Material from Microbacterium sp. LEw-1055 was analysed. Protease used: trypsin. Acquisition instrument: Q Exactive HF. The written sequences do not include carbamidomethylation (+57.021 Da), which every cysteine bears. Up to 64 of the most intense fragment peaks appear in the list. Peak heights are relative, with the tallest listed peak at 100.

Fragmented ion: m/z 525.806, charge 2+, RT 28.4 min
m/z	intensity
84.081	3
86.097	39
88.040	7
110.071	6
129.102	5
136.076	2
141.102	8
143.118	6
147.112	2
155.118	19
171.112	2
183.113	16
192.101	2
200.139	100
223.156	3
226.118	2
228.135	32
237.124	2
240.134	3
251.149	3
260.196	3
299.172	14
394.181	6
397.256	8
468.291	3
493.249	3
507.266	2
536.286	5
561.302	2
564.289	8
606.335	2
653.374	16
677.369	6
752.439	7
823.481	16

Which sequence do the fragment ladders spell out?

The precursor ion (m/z 525.806, charge 2+) has a neutral mass of 1049.597 Da.

y ladder, starting at 19.018 for water plus a proton, read from the C-terminus:
y1 147.112: +128.094 = K
y2 260.196: +113.084 = L/I
y3 397.256: +137.060 = H
y4 468.291: +71.035 = A
y6 653.374: +185.083 = maybe A + N, or G + Q; order not shown
y7 752.439: +99.065 = V
y8 823.481: +71.042 = A
From the last y ion up to MH+: 227.12 = maybe A + R, or L/I + N, or Q + V; order not shown

b series | from N-terminus | start H+ (1.007):
b2 228.135: +227.128 = maybe A + R, or L/I + N, or Q + V; order not shown
b3 299.172: +71.037 = A

Result: {227.128}AV{185.083}AHLK, incomplete where a mass is shown. I and L are not distinguished.

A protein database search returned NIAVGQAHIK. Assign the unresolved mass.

227.128 Da is NI, whose residues add up to 227.127.
185.083 Da is GQ, whose residues add up to 185.080.
Total: 1049.598 Da calculated, 1049.597 Da from the precursor.

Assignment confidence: 99%
Marked peaks:
m/z 147.112: y1
m/z 260.196: y2
m/z 397.256: y3
m/z 468.291: y4
m/z 653.374: y6
m/z 752.439: y7
m/z 823.481: y8
m/z 228.135: b2
m/z 299.172: b3
m/z 129.102: y1-H2O
m/z 200.139: a2
m/z 143.118: int AV-CO
m/z 171.112: int AV
m/z 223.156: int HI-CO
m/z 251.149: int HI
m/z 394.181: int GQAH
m/z 84.081: immonium K-NH3
m/z 86.097: immonium L/I
m/z 110.071: immonium H